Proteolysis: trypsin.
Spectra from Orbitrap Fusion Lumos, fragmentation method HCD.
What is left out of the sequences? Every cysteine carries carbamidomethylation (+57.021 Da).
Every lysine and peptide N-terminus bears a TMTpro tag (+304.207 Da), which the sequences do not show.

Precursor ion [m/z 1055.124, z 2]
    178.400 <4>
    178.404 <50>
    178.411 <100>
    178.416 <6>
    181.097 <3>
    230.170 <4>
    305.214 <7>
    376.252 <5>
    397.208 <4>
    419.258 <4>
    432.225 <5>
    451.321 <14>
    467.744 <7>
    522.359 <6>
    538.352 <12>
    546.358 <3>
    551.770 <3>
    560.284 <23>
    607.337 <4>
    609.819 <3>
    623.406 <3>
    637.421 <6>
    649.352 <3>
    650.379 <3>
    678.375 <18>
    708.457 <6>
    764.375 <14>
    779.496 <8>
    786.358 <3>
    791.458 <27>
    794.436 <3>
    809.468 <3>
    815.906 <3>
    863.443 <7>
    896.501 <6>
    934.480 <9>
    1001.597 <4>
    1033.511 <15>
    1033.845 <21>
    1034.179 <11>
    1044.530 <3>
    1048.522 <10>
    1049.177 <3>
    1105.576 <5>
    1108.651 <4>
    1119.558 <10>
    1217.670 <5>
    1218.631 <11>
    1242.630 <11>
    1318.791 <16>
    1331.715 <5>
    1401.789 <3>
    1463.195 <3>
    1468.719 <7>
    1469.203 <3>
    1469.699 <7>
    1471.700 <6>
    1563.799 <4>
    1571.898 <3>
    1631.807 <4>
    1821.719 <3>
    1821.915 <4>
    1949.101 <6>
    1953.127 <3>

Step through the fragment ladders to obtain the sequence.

The 2+ precursor at m/z 1055.124 corresponds to a neutral mass of 2108.233 Da.

y series | from C-terminus | start H2O + H+ (19.018):
y1 451.321: +432.303 = K(+304.21)
y2 538.352: +87.031 = S
y3 637.421: +99.069 = V
y4 708.457: +71.036 = A
y5 779.496: +71.039 = A
y ion 1108.651: +329.155 = a gap, not read here
y ion 1318.791: +210.140 = maybe L/I + P; order not shown
Gap between the last y ion and the whole peptide (MH+): 790.45 = a gap, not read here

The b-ion series, read from the N-terminus, with a start of 1.007 (one proton):
b1 419.258: +418.251 = N with the terminal +304.21
b3 607.337: +188.079 = maybe G + M, or S + T; order not shown
b4 678.375: +71.038 = A
b5 791.458: +113.083 = L/I
b7 1001.597: +210.139 = maybe L/I + P; order not shown
b9 1217.670: +216.073 = maybe D + T, or E + S; order not shown
b11 1401.789: +184.119 = maybe A + L/I; order not shown
b13 1571.898: +170.109 = maybe A + V, or G + L/I; order not shown
The gap from the last b ion to the whole peptide (MH+, less water) is 519.33, which corresponds to maybe K(+304.21) + S; order not shown

Given the precursor mass, the b ion at 1217.670 and the y ion at 779.496 break bonds that are 113.08 apart: L/I

The steps fix N{188.079}AL{210.139}{216.073}LAAVSK, where a mass stands for residues that they leave open. L stands for leucine or isoleucine, which have the same mass.

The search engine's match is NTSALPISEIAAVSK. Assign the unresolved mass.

Gap 188.079 -> TS (188.080)
Gap 210.139 -> PI (210.137)
Gap 216.073 -> SE (216.075)
The whole peptide comes to 2108.234 Da, against 2108.233 measured.

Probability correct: 99%
What each peak is: 305.214 cleaved tag, 419.258 b1, 451.321 y1, 538.352 y2, 607.337 b3, 637.421 y3, 650.379 a4, 678.375 b4, 708.457 y4, 779.496 y5, 791.458 b5, 1001.597 b7, 1108.651 y8, 1217.670 b9, 1318.791 y10, 1401.789 b11, 1571.898 b13